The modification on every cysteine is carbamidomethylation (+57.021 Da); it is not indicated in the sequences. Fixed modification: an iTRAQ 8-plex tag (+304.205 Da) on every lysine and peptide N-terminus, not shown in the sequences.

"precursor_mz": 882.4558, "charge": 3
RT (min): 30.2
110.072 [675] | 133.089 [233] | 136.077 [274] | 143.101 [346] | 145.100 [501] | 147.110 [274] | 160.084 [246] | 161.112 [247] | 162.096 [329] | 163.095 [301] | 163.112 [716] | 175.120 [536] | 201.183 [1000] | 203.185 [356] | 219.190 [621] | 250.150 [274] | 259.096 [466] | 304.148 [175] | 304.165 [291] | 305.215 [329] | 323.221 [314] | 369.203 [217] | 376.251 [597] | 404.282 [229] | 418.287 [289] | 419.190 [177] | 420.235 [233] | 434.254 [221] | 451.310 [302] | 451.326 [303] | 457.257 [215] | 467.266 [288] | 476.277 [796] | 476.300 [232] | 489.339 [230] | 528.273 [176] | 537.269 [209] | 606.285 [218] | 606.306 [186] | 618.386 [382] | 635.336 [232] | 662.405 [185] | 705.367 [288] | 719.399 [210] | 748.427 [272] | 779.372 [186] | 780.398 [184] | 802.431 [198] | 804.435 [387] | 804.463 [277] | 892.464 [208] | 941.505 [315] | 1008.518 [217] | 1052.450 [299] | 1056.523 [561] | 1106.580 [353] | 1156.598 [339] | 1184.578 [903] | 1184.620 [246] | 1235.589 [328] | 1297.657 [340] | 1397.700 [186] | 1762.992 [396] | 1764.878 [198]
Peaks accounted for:
175.120,y1 +R
476.277,y4 +SIT
892.464,y8
1106.580,y10 +VD
1235.589,y11 +E
376.251,b1 +A
489.339,b2 +L
618.386,b3 +E
804.435,b5 +EG
941.505,b6 +H
1056.523,b7 +D
1184.578,b8 +Q
1297.657,b9 +L
110.072,Imm-H
305.215,whole tag
Candidate peptides:
1. ALEEGHDQLLEVDLSTN(deam)SITR	0.95
Elemental formula: C105[13C]7H185N30[15N]O42 | Calculated monoisotopic mass: 2644.3499 Da | Error: -1.6 ppm | Explained intensity: 33% | Bonds covered: 13 of 20 | Taxon: Arachis hypogaea | Measured neutral mass: 2644.346 Da | Order not fixed by the main ion series: E4-G5, V12-D13, L14-N17, S18-T20

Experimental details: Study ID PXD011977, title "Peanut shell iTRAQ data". The biological source of the sample is Arachis hypogaea. Sample conditions: run type: fraction series; material: shell; extract: high-pH reversed-phase peptide fraction; itraq channels: mixed treatment conditions. The proteins were cleaved with trypsin. The mass spectrometer used for acquisition was TripleTOF 5600.